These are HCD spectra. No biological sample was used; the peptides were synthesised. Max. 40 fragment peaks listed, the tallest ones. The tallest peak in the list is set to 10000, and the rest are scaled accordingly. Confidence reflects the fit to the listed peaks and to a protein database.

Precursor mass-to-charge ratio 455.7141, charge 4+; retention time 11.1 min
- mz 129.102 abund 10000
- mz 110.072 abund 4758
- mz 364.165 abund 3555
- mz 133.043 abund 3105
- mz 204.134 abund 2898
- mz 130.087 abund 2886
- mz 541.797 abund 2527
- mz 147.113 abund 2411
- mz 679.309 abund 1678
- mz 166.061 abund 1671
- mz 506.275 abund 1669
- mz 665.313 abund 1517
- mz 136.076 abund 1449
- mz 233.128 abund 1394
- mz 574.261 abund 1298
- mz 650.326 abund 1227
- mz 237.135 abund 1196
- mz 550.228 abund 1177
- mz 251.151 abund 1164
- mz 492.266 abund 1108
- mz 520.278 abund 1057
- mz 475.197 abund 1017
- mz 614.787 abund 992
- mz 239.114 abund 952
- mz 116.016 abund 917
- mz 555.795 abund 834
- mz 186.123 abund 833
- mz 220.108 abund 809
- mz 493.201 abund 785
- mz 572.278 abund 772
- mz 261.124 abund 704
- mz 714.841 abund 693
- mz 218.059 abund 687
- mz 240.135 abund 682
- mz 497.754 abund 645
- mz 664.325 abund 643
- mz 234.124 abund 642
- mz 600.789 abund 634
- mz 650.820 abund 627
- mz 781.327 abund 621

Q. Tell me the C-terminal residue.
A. Lysine, symbol K.

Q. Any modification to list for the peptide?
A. Yes, namely carbamidomethylation on C10 and carbamidomethylation on C13.

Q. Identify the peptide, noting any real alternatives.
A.
1. VHTRERPYAC(cam)GEC(cam)GK, firm

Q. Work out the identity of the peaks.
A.
  129.102 y1-H2O
  110.072 H immonium
  364.165 y3
  133.043 C(cam) immonium
  204.134 y2
  130.087 y1-NH3
  147.113 y1
  136.076 Y immonium
  233.128 PY-CO internal
  574.261 y14³⁺
  237.135 b2
  550.228 y5
  520.278 b8²⁺
  475.197 y4-H2O
  239.114 HT internal
  555.795 b9²⁺
  186.123 y2-H2O
  261.124 PY internal
  218.059 C(cam)G internal
  664.325 b11²⁺

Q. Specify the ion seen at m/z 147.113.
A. m/z 147.113 = y1; the last residue (K), charge 1+.

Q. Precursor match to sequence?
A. The computed m/z is 455.7136; the error is therefore +1.1 ppm.